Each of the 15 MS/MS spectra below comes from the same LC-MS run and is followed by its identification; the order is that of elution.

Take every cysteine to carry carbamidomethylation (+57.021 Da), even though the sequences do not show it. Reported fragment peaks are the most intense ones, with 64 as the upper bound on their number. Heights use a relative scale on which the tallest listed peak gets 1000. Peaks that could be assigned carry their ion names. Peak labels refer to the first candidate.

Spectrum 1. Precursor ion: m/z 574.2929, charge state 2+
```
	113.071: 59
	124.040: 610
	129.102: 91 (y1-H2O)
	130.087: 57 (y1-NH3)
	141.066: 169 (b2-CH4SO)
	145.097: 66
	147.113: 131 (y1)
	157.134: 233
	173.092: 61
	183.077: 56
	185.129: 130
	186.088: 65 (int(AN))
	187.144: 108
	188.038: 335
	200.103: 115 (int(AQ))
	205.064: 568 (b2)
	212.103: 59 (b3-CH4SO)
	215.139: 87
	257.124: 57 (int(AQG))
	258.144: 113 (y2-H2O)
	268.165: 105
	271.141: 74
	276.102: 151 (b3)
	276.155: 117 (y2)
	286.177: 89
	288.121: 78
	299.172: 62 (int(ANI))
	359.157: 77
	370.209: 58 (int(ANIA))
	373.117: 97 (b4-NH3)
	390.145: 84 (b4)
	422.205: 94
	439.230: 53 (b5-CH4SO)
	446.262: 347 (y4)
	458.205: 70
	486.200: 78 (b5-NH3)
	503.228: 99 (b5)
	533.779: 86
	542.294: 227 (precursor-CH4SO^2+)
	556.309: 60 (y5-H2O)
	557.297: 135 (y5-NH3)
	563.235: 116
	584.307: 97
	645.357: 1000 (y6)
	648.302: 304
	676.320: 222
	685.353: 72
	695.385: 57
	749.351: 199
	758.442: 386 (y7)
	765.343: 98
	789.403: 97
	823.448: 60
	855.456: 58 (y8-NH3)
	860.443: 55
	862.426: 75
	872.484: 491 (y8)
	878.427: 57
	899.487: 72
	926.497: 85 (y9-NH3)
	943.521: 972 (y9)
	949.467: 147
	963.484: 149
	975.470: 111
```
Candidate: GM[Oxidation]ANIAQGLEK (near certain, 99%)
Likely co-fragmented peptide: AITLTPEM[Oxidation]QK (2+), giving 185.129 (b2) | 286.177 (b3) | 422.205 (y3) | 648.302 (y5) | 749.351 (y6) | 963.484 (y8)

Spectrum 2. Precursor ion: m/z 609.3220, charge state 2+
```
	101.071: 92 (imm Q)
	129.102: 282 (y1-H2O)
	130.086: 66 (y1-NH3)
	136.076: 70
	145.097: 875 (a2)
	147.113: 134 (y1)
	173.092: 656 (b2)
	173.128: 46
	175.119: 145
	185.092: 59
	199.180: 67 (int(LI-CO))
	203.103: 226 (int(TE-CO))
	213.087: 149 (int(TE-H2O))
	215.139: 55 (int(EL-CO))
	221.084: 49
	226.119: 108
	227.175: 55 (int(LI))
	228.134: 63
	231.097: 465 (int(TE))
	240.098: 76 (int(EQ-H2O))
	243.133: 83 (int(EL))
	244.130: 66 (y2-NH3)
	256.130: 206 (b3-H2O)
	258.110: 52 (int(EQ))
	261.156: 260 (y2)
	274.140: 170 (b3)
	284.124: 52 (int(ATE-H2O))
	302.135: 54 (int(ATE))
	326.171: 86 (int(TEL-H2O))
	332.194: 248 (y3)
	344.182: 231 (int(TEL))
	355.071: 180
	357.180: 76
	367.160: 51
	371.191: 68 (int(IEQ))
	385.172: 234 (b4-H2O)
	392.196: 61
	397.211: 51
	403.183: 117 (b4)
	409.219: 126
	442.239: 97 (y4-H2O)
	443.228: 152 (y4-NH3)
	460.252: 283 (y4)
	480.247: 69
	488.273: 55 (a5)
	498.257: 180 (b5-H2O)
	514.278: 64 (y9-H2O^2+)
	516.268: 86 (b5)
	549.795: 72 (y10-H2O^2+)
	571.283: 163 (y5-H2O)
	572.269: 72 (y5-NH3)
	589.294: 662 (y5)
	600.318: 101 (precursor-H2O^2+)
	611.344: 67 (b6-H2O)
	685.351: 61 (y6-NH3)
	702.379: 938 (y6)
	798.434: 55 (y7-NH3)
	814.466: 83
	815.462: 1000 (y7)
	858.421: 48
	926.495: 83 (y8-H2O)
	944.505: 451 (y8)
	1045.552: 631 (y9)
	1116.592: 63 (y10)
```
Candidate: TATELIEQANK (near certain, 99%)

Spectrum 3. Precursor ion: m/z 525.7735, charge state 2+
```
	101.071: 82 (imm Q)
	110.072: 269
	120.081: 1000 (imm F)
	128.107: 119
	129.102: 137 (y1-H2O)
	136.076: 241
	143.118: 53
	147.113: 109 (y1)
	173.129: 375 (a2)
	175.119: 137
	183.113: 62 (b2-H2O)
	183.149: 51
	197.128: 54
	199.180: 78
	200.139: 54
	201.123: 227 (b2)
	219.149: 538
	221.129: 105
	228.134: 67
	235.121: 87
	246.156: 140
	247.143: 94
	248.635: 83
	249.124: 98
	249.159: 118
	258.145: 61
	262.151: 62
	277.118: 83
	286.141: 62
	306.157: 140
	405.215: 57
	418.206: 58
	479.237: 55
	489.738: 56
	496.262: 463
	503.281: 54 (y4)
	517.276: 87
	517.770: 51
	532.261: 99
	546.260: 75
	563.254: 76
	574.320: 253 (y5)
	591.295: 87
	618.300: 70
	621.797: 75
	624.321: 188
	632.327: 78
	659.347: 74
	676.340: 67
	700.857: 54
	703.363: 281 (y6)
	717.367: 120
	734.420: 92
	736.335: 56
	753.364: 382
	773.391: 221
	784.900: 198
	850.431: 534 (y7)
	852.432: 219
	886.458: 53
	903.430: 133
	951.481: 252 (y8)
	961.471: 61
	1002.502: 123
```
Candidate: VTFEADQLK (very likely, 90%)

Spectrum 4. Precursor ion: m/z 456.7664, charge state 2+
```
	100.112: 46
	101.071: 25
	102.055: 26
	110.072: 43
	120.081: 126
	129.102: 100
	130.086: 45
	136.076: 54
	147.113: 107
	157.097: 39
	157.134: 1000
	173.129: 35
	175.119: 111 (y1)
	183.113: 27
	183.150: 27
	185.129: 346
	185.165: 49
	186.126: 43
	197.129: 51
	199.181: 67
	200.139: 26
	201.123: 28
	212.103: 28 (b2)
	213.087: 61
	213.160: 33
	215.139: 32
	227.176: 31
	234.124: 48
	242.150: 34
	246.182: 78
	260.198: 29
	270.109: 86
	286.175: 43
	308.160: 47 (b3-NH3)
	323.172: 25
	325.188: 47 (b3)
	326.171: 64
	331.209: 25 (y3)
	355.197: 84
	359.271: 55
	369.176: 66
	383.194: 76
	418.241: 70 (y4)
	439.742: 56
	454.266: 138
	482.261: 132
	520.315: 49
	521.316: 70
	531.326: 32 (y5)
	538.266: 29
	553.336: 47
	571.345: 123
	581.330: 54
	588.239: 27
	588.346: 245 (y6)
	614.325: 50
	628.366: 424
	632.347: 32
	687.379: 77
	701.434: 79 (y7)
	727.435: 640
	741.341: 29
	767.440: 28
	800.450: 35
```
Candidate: NPLGLSGVR (very likely, 90%)

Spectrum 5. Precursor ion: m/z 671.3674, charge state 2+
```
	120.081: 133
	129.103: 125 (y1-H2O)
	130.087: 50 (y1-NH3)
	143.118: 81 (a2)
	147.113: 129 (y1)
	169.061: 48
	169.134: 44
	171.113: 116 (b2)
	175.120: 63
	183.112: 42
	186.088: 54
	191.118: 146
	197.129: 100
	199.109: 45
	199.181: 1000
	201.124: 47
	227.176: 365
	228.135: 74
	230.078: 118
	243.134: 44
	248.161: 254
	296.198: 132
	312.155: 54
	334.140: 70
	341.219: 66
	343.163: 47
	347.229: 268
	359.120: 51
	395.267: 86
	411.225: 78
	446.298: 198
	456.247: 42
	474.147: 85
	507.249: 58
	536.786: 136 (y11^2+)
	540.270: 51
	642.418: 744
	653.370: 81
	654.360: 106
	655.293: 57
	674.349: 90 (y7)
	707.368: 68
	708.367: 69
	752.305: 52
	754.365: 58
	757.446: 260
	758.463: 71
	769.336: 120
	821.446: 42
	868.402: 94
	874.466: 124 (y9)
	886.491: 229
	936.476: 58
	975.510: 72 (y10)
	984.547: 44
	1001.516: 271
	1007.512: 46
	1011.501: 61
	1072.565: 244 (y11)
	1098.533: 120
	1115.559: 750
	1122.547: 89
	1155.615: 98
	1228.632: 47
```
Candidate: GIVPTSIAQGAAEK (very likely, 90%)

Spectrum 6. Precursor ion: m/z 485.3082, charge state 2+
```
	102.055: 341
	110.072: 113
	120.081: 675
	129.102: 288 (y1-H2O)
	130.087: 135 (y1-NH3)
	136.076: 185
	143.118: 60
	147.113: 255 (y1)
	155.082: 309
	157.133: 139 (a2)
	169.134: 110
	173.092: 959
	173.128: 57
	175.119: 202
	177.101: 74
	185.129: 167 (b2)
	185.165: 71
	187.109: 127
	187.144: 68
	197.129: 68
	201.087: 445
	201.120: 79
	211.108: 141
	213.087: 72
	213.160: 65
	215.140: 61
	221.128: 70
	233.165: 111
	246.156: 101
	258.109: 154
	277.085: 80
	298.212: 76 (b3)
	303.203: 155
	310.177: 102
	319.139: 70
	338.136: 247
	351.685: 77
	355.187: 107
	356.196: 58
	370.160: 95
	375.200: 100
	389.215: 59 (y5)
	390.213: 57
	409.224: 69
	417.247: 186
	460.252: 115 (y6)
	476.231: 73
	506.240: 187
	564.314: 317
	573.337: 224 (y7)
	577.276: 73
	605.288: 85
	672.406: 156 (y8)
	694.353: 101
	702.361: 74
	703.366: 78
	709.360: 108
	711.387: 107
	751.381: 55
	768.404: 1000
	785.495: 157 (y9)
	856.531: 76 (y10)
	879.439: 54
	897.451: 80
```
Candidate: IALVLAGGGAK (near certain, 99%)
Likely co-fragmented peptide: AEGFFNGVK (2+), giving 201.087 (b2) | 258.109 (b3) | 303.203 (y3) | 417.247 (y4) | 564.314 (y5) | 711.387 (y6) | 768.404 (y7) | 897.451 (y8)

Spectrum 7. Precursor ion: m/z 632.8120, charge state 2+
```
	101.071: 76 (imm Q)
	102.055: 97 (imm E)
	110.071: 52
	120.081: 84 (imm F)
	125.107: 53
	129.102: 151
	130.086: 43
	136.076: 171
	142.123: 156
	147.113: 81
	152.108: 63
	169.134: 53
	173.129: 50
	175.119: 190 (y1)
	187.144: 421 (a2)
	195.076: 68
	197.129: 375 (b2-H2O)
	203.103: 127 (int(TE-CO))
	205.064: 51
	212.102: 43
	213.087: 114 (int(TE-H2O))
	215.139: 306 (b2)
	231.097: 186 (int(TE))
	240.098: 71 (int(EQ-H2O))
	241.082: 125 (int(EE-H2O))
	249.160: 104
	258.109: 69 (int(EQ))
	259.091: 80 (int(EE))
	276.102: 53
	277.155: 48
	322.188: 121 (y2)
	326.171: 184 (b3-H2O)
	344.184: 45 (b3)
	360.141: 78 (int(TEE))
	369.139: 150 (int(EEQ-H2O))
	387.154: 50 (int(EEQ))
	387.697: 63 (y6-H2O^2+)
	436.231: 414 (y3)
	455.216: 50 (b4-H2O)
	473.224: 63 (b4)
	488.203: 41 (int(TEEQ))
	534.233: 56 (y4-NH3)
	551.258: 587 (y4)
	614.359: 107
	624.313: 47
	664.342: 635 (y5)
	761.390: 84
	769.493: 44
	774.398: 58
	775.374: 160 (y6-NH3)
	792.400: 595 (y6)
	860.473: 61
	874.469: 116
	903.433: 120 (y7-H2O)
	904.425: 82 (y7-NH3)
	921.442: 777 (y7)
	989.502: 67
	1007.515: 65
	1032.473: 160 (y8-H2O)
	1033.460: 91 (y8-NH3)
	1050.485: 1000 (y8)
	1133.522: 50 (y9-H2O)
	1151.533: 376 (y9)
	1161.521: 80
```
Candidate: LTEEQLDNFR (near certain, 99%)

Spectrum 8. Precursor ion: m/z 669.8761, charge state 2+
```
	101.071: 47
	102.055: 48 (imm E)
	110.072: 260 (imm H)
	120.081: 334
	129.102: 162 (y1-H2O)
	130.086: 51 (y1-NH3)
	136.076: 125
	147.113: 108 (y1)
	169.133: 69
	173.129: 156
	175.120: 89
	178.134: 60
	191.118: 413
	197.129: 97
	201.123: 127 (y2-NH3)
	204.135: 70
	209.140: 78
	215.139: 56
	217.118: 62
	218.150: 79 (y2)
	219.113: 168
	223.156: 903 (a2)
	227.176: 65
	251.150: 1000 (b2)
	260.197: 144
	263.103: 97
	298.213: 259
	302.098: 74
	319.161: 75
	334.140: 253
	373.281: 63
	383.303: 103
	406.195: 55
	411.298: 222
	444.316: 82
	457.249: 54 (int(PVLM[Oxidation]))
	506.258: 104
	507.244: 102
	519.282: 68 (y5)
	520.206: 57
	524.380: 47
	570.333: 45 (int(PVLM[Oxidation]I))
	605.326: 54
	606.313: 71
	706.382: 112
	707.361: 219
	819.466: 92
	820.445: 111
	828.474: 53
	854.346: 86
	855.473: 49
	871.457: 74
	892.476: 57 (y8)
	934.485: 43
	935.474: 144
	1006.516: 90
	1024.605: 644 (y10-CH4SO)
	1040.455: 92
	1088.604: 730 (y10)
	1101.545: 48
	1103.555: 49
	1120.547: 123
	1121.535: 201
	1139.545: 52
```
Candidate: HLPVLM[Oxidation]ITAEAK (very likely, 90%)

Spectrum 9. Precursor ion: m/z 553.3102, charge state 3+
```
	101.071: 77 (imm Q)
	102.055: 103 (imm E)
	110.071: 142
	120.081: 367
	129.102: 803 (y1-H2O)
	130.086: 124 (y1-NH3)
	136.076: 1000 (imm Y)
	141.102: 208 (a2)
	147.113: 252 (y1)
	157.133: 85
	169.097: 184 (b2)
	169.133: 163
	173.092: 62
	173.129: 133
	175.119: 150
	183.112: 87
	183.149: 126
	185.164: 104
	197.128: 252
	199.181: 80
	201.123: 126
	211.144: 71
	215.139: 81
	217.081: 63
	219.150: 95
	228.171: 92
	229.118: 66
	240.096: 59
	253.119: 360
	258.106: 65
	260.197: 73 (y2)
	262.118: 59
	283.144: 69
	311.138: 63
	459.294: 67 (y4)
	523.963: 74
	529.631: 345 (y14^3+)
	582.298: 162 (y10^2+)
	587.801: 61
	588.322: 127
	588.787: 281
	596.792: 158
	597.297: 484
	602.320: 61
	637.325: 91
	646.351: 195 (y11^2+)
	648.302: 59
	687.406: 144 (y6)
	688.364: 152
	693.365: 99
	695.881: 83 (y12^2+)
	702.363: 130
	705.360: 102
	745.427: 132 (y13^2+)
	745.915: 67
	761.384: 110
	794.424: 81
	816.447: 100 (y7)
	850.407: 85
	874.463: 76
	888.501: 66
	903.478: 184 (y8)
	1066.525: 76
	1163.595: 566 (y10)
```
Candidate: APVVKPYSEVEQAIK (near certain, 99%)

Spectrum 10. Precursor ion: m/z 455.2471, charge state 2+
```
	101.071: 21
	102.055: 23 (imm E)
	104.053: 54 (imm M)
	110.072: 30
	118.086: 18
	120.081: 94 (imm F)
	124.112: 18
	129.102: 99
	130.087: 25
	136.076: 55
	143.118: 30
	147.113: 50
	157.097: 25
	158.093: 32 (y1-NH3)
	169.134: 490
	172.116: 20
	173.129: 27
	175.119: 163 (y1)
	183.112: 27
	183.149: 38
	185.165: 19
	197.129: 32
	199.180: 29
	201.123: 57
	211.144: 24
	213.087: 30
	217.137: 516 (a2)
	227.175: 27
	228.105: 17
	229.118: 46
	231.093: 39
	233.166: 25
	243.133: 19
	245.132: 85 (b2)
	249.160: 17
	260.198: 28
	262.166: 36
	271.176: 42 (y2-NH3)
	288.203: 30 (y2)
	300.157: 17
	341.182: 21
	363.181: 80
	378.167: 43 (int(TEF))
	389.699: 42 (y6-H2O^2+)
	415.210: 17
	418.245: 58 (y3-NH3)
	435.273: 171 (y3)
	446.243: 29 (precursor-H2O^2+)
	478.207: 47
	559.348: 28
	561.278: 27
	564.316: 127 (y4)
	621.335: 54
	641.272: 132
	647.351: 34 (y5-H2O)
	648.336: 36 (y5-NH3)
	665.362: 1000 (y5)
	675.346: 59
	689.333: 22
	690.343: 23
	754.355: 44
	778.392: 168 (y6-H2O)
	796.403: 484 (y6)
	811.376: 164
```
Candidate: IMTEFLR (near certain, 99%)

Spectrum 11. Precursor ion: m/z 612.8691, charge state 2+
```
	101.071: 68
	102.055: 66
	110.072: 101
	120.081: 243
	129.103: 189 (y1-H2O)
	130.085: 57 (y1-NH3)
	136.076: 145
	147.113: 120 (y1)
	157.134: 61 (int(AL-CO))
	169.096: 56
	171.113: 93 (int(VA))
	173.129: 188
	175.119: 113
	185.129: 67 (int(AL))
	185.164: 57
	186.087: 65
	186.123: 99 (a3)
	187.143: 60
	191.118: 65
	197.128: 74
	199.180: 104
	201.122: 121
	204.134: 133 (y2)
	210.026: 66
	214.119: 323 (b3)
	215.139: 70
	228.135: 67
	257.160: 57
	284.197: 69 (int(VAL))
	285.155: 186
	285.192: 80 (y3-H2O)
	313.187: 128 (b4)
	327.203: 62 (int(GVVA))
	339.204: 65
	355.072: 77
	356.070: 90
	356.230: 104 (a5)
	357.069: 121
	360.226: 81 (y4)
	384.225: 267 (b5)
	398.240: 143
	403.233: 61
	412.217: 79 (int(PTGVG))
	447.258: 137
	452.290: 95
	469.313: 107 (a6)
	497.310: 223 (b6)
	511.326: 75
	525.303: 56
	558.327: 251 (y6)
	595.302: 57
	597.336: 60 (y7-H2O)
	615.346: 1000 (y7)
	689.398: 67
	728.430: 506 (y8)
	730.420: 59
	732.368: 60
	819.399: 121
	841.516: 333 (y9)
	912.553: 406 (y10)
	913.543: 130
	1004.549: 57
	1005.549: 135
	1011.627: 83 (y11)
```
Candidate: GGVVALLGPTGVGK (near certain, 99%)

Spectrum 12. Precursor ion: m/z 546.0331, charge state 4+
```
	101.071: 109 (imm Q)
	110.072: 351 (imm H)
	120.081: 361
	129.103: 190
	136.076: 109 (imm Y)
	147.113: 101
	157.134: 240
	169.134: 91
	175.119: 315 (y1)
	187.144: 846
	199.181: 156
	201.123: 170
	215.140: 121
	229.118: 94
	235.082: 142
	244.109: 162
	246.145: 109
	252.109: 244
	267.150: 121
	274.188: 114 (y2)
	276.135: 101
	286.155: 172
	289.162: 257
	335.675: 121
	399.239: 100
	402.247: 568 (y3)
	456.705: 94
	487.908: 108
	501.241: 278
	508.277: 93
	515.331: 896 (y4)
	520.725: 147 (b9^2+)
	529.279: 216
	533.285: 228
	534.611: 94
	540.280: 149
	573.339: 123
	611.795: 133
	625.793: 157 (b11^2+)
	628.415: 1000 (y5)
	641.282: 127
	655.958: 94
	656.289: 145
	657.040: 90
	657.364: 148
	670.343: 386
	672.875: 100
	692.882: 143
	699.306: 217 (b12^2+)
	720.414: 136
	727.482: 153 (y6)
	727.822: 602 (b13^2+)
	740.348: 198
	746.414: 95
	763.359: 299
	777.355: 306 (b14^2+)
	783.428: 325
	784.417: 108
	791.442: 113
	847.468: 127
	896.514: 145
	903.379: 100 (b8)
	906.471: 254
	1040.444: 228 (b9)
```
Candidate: SGETHYLDHPLM[Oxidation]GVIIQVR (near certain, 99%)

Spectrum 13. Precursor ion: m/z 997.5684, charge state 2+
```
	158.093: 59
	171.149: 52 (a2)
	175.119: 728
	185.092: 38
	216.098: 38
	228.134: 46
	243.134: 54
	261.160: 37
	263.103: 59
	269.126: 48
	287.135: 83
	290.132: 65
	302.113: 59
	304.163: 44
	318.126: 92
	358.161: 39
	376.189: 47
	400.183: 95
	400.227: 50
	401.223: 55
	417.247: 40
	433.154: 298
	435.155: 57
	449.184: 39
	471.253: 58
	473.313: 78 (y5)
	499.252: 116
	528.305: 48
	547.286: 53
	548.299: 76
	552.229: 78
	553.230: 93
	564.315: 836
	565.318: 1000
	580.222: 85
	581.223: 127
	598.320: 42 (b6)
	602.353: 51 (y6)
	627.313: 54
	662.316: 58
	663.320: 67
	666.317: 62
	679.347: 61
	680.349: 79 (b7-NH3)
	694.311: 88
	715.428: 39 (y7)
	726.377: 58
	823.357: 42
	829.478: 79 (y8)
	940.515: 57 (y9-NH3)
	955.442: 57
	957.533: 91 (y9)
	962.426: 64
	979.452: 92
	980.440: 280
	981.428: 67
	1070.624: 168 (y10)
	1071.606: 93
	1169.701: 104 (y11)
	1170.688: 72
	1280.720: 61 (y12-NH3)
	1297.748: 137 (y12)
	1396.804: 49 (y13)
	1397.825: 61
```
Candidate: VVPSSQVQVIQNLEGGLVK (near certain, 99%)

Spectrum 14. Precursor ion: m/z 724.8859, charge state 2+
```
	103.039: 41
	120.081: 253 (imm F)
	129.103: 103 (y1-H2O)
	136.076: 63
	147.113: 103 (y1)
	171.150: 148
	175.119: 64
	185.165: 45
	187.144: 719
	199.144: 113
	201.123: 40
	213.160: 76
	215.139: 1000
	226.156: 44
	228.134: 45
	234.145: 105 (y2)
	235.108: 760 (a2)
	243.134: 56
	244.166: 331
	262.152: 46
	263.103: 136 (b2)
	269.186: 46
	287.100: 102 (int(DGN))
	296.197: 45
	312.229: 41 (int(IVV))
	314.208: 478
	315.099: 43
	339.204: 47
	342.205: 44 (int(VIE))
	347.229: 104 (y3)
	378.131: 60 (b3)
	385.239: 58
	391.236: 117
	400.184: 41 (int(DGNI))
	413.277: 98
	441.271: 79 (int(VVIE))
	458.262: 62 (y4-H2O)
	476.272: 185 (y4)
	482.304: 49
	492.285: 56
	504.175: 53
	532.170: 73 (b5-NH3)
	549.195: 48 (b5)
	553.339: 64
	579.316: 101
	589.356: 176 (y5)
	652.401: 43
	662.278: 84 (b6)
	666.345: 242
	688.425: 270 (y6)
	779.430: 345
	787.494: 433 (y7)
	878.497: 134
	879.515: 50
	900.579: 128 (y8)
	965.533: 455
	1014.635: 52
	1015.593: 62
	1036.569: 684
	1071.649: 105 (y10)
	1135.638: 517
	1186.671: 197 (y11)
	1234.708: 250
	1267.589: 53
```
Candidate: DFDGNIVVIELSK (near certain, 99%)
Likely co-fragmented peptide: TLVVASVLSSTFPK (2+), giving 215.139 (b2) | 244.166 (y2) | 314.208 (b3) | 391.236 (y3) | 413.277 (b4) | 492.285 (y4) | 579.316 (y5) | 666.345 (y6) | 779.430 (y7) | 878.497 (y8) | 965.533 (y9) | 1036.569 (y10) | 1135.638 (y11) | 1234.708 (y12)

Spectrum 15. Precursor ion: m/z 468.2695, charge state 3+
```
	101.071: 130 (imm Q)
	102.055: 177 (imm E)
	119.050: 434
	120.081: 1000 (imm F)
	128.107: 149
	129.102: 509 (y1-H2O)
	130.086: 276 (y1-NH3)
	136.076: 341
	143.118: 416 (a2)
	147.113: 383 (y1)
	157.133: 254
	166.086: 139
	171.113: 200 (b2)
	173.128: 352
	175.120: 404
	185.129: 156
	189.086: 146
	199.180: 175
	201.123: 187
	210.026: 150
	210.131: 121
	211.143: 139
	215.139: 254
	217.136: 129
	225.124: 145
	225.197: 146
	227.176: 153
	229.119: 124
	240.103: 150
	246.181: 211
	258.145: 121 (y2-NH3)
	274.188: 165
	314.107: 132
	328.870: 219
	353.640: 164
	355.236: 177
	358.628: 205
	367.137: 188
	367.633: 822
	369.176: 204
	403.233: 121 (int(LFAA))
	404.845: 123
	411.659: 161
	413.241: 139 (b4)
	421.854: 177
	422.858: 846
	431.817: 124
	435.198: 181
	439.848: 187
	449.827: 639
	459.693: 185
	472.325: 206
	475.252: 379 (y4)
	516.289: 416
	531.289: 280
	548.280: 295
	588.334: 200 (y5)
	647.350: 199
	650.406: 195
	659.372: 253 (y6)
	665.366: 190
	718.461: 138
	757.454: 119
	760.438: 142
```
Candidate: AVELLFAAIAEQK (near certain, 99%)

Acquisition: The sample is from Vibrio cholerae O1 biovar El Tor str. N16961. Membrane fractions of Vibrio cholerae wild type, a glpG deletion mutant and an rssP insertion mutant were compared by label-free proteomics. The aim was to find proteins that need the rhomboid proteases GlpG or RssP for membrane localization. The sample: strain: N16961; material: membrane fraction; fraction: gel band 10. Digest: trypsin. Instrument: Orbitrap Fusion Lumos.